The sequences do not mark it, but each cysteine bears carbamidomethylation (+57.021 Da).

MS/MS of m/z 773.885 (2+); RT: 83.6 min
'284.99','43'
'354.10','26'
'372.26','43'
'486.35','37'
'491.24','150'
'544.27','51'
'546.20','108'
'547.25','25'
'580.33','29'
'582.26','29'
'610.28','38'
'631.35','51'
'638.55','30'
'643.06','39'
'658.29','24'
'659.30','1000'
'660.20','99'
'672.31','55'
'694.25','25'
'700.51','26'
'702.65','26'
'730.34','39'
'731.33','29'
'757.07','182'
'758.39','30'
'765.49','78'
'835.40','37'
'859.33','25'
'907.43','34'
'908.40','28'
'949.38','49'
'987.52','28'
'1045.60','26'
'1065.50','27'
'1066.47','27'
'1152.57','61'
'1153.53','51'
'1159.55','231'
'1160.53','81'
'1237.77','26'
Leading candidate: APLLSSAFEQAHFE (prob. 70%) or other (prob. 30%)
Measured neutral mass: 1545.755 Da
Ions assigned: y5 at 631.35, y7 at 907.43, y9 at 1065.50, y10 at 1152.57, y10 13C at 1153.53

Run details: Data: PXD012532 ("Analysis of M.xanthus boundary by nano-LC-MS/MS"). The sample was taken from Myxococcus xanthus DK 1622. Sample conditions: strain: DK1622; material: colony cells from interaction zone; medium: CTT agar (1.5%); pairing: wild type with wild type (non-boundary); genotype: wild type. Proteins were proteolysed with trypsin. Measured on LTQ Orbitrap Velos (CID). Fragment masses are of low resolution, good to about 0.5 m/z.